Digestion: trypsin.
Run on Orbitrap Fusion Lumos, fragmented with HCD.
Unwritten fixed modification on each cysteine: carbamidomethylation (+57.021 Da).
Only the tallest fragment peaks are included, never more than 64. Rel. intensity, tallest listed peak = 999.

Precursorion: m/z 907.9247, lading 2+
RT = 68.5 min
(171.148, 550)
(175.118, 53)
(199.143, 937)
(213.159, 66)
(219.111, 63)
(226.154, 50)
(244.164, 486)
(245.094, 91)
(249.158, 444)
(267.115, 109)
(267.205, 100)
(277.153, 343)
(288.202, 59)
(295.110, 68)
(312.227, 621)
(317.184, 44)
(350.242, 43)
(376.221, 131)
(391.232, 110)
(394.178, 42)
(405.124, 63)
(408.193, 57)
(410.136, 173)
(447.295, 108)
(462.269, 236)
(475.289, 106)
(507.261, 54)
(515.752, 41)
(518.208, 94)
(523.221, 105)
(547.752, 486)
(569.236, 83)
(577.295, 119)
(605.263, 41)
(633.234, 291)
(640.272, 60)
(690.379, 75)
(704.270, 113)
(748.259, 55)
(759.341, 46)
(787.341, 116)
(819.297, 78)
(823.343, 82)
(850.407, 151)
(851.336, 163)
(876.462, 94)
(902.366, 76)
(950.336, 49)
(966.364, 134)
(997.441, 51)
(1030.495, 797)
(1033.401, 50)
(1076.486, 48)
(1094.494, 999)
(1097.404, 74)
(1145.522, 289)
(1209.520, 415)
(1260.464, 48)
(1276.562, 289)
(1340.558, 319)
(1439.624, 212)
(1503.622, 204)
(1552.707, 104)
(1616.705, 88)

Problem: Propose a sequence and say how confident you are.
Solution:
1. VVLYMDPM[+15.9949]CLDAFPK (confident)

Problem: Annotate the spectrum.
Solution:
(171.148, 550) a2
(175.118, 53) unassigned
(199.143, 937) b2
(213.159, 66) VL internal
(219.111, 63) AF internal
(226.154, 50) y2-H2O
(244.164, 486) y2
(245.094, 91) PM[+15.9949] internal
(249.158, 444) LY-CO internal
(267.115, 109) YM-CO internal
(267.205, 100) unassigned
(277.153, 343) LY internal
(288.202, 59) unassigned
(295.110, 68) YM internal
(312.227, 621) b3
(317.184, 44) unassigned
(350.242, 43) unassigned
(376.221, 131) VLY internal
(391.232, 110) y3
(394.178, 42) unassigned
(405.124, 63) PM[+15.9949]C internal
(408.193, 57) LYM internal
(410.136, 173) YMD internal
(447.295, 108) a4
(462.269, 236) y4
(475.289, 106) b4
(507.261, 54) VLYM internal
(515.752, 41) y9-CH4SO 2+
(518.208, 94) PM[+15.9949]CL internal
(523.221, 105) LYMD internal
(547.752, 486) y9 2+
(569.236, 83) unassigned
(577.295, 119) y5
(605.263, 41) y10 2+
(633.234, 291) PM[+15.9949]CLD internal
(640.272, 60) unassigned
(690.379, 75) y6
(704.270, 113) PM[+15.9949]CLDA internal
(748.259, 55) unassigned
(759.341, 46) unassigned
(787.341, 116) unassigned
(819.297, 78) unassigned
(823.343, 82) unassigned
(850.407, 151) y7
(851.336, 163) unassigned
(876.462, 94) unassigned
(902.366, 76) unassigned
(950.336, 49) unassigned
(966.364, 134) unassigned
(997.441, 51) y8
(1030.495, 797) y9-CH4SO
(1033.401, 50) unassigned
(1076.486, 48) y9-H2O
(1094.494, 999) y9
(1097.404, 74) unassigned
(1145.522, 289) y10-CH4SO
(1209.520, 415) y10
(1260.464, 48) unassigned
(1276.562, 289) y11-CH4SO
(1340.558, 319) y11
(1439.624, 212) y12-CH4SO
(1503.622, 204) y12
(1552.707, 104) y13-CH4SO
(1616.705, 88) y13

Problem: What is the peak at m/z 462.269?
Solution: The ion observed at m/z 462.269 is y4. It represents the last 4 residues (AFPK), charge 1+.

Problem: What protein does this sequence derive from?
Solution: Glutathione S-transferase class-mu 26 kDa isozyme (P08515, Schistosoma japonicum), residues 161 to 175.

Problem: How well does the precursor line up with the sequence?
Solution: The computed m/z is 907.9299; the error is therefore -5.7 ppm.